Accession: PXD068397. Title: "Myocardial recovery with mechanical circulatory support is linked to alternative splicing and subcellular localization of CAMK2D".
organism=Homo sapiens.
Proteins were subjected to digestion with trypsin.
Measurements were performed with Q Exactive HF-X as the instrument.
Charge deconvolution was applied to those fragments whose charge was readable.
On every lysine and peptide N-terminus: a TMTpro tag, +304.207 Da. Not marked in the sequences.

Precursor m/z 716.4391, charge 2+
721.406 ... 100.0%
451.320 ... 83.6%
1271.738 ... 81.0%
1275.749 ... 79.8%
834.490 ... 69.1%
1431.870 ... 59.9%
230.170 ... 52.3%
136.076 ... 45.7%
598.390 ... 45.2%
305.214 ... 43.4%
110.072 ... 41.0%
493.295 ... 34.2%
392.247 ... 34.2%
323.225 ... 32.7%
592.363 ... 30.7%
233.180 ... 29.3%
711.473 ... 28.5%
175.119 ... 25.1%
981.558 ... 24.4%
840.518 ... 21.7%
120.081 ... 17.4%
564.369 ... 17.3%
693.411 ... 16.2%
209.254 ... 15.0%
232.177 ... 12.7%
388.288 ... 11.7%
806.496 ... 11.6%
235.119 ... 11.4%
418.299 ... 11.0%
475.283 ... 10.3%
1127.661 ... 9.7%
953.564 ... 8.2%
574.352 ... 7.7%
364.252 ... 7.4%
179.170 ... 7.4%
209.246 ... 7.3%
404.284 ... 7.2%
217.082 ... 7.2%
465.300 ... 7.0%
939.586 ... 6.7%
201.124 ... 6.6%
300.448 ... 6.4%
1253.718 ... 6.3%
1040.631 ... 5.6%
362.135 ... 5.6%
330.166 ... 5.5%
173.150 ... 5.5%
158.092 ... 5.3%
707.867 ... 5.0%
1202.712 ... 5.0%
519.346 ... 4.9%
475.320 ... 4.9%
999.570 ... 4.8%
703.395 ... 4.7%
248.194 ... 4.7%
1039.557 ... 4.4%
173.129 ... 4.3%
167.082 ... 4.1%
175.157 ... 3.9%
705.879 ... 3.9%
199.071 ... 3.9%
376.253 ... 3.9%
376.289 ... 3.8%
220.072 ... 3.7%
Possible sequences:
1. STVELFK - uncertain
2. STVEIFK - uncertain
Mass alone cannot separate the I and L versions.
Ion assignments (best match):
  120.081 imm(F)
  173.129 internal-TV-CO
  201.124 internal-TV
  305.214 tag ion
  330.166 internal-TVE
  364.252 a1
  392.247 b1
  451.320 y1
  465.300 a2
  475.283 b2-H2O
  493.295 b2
  564.369 a3
  574.352 b3-H2O
  592.363 b3
  598.390 y2
  693.411 a4
  703.395 b4-H2O
  711.473 y3
  721.406 b4
  806.496 a5
  834.490 b5
  840.518 y4
  939.586 y5
  953.564 a6
  981.558 b6
  1040.631 y6
  1431.870 p